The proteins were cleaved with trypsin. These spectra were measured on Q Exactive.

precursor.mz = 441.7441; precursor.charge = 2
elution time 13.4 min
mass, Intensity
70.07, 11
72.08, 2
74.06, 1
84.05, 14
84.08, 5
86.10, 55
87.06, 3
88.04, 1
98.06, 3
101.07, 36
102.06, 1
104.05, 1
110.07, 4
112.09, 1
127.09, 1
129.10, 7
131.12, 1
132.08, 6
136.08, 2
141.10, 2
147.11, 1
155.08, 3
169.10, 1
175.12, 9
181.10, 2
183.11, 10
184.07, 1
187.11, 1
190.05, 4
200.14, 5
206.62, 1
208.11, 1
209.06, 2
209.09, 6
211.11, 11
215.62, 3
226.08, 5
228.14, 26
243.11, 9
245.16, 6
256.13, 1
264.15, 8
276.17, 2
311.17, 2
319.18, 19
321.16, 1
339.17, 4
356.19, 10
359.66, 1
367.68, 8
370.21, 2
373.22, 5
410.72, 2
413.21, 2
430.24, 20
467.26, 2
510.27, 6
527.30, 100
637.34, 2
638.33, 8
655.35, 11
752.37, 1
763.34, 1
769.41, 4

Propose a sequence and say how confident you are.
* LNQPGPTR (99%)

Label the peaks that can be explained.
y5 (527.30) | imm. L/I (86.10) | imm. Q (101.07) | b2 (228.14) | y4 (430.24) | y6-H2O 2+ (319.18) | imm. Q-NH3 (84.05) | b2-NH3 (211.11) | imm. P (70.07) | y6 (655.35) | b3 (356.19) | y1 (175.12) | internal NQ (243.11) | y5 2+ (264.15) | y6-NH3 (638.33) | b5 (510.27) | a2 (200.14) | y3 (373.22) | b3-NH3 (339.17) | y7 (769.41) | imm. N (87.06) | y4 2+ (215.62) | internal PG (155.08) | y6-H2O (637.34) | y2 (276.17) | y4-NH3 (413.21) | internal PG-CO (127.09) | y7-NH3 (752.37) | imm. R-NH3 (112.09) | imm. T (74.06) | y4-H2O 2+ (206.62) | internal GPT (256.13)